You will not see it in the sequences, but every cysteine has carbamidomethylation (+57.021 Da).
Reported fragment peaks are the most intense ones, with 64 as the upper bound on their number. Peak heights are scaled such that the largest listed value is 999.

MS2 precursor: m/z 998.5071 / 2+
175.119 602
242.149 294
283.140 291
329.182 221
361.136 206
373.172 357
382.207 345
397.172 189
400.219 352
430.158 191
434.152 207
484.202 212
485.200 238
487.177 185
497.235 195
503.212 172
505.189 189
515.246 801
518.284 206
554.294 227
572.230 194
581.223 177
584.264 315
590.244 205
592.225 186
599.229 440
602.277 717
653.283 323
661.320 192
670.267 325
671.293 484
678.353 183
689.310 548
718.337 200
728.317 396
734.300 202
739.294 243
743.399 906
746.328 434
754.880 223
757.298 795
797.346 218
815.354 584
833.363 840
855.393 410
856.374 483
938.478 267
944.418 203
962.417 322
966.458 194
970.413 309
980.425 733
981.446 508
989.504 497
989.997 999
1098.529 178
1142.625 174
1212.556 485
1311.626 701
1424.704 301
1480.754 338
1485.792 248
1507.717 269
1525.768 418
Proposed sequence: IGSNVTIVNKDHVEEADR
Certainty: confident
PTMs: none; Elemental formula: C83H138N26O31; Monoisotopic mass: 1995.0021 Da; Intensity explained: 24%; Bonds covered: 9 of 17; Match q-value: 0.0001; Precursor neutral mass: 1995.000 Da
Annotated peaks:
* 175.12 = y1
* 554.29 = b6-H2O
* 718.34 = y6
* 754.88 = y13-NH3²⁺
* 855.39 = y7
* 970.41 = y8
* 989.50 = precursor-H2O²⁺
* 990.00 = precursor-NH3²⁺
* 1098.53 = y9
* 1212.56 = y10
* 1311.63 = y11
* 1424.70 = y12
* 1525.77 = y13

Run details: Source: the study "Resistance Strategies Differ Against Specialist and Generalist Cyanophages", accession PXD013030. Sample conditions: organism: Synechococcus; treatment: uninfected. For digestion, trypsin was used. Fragmentation by HCD; spectra measured on Q Exactive.